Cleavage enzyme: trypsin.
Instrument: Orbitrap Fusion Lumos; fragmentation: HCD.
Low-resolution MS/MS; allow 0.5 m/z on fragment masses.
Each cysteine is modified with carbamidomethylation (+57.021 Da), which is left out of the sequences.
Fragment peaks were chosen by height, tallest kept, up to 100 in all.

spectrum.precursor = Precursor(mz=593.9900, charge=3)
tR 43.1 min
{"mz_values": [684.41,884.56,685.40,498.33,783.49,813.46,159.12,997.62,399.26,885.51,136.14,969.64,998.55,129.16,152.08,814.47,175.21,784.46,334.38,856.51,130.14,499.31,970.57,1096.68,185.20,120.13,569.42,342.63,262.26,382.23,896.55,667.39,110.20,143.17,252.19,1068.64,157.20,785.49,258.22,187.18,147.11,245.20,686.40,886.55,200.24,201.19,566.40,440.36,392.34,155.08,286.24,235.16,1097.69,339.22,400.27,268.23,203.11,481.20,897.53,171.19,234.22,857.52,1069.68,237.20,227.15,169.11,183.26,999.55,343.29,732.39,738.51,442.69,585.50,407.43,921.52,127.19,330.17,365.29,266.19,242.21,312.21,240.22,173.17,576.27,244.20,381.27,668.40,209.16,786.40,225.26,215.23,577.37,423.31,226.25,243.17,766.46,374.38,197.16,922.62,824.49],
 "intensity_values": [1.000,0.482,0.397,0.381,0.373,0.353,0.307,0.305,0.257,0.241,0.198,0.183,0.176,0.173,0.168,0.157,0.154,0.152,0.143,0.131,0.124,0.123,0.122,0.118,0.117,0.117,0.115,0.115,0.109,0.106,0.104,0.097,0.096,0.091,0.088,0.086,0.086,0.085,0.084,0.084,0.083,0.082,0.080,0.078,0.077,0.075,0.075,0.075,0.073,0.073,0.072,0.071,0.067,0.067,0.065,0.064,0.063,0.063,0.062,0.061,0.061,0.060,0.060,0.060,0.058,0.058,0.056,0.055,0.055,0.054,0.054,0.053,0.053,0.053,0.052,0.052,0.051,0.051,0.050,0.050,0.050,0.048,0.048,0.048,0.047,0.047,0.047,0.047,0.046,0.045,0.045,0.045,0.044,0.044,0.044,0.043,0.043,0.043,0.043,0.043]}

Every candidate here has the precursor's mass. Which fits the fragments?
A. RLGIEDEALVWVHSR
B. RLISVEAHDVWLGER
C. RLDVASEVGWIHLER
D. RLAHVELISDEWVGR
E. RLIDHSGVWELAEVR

Candidate A, RLGIEDEALVWVHSR.

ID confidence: high
Assigned peaks: [(110.20, "imm. H"), (129.16, "a1"), (157.20, "y1-18"), (159.12, "imm. W"), (175.21, "y1"), (244.20, "y2-18"), (245.20, "y2-17"), (252.19, "b2-18"), (262.26, "y2"), (381.27, "y3-18"), (382.23, "y3-17"), (399.26, "y3"), (400.27, "y3 isotope"), (407.43, "b7^2+"), (423.31, "b4-17"), (440.36, "b4"), (498.33, "y4"), (569.42, "b5"), (667.39, "b6-17 or y5-17"), (684.41, "y5 or b6"), (766.46, "y6-17"), (783.49, "y6"), (784.46, "y6 isotope"), (813.46, "b7"), (814.47, "b7 isotope"), (884.56, "b8"), (885.51, "b8 isotope"), (896.55, "y7"), (897.53, "y7 isotope"), (997.62, "b9"), (998.55, "b9 isotope"), (1096.68, "y9 or b10")]